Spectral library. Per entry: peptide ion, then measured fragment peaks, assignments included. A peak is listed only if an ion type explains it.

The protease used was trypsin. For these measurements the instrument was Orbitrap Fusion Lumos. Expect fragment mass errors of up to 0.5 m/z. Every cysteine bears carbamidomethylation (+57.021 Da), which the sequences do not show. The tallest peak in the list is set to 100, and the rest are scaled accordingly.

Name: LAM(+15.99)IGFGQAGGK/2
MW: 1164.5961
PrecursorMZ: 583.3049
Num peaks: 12
185.15 19 b2+
261.23 7 y3+
332.24 28 b3+ or y4+
417.36 6 a4+
491.51 14 y10++
517.41 22 y6+
664.42 22 y7+
703.46 7 y8-H2O+
721.43 100 y8+
834.50 61 y9+
981.53 22 y10+
1052.53 9 y11+
Confidence: 0.99